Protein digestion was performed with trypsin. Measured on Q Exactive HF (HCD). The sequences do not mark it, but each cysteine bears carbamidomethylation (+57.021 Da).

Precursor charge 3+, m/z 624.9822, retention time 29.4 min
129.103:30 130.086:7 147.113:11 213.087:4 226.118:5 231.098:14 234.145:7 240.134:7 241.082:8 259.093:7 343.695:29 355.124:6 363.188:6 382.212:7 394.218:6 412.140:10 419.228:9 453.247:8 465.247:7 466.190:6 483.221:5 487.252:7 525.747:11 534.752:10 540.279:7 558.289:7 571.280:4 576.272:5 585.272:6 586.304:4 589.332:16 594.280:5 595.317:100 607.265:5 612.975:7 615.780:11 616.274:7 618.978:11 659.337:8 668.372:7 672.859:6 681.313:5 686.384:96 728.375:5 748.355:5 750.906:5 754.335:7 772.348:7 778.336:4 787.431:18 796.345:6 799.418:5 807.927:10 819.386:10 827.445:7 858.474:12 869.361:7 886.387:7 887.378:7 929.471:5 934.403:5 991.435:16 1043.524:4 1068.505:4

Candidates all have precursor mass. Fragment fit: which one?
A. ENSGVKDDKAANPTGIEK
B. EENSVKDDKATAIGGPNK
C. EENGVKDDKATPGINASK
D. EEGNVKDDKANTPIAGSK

C. Matched b and y ions stand at 1 for A, 4 for B, 16 for C and 10 for D.

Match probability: 0.99
Ions assigned:
129.103	y1-H2O
130.086	y1-NH3
147.113	y1
231.098	a2
234.145	y2
241.082	b2-H2O
259.093	b2
343.695	y7++
355.124	b3-H2O
394.218	y8++
419.228	y4
453.247	int. PGINA
487.252	int. KDDK
534.752	b10-H2O++
540.279	int. PGINAS
585.272	b11-H2O++
589.332	y6
594.280	b11++
618.978	precursor-H2O+++
668.372	y7-H2O
672.859	y13++
686.384	y7
750.906	y15++
754.335	b7-H2O
772.348	b7
787.431	y8
799.418	y16-NH3++
807.927	y16++
858.474	y9
869.361	b8-H2O
887.378	b8
1068.505	b10-H2O